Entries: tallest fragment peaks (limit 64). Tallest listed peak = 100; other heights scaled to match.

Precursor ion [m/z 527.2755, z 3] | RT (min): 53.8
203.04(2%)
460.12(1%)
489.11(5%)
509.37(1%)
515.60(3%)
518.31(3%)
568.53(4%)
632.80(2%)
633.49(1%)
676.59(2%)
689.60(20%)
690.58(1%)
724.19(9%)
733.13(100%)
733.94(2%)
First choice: VFRDDKNFLELSP
Probability: 0.99
Mass error: +0.3 ppm | Matched intensity: 91% | Neutral mass: 1578.805 Da | Order not fixed by the main ion series: V1-D4, D5-L9
Annotated peaks:
489.11 b(12)^3
518.31 b(4)
568.53 b(9)^2
632.80 b(10)^2
689.60 b(11)^2
724.19 b(12)-H2O^2
733.13 b(12)^2

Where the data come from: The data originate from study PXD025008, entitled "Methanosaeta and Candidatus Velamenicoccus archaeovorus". Experimental condition: run type: fraction series; organism: Methanosaeta and Candidatus Velamenicoccus archaeovorus (enrichment culture); material: cells; medium: methanogenic medium with limonene as carbon source; fraction: gel slice 10. Digested with trypsin. The fragmentation method was CID, and the measurements were made on LTQ Orbitrap Velos. Fragment tolerance: 0.5 m/z.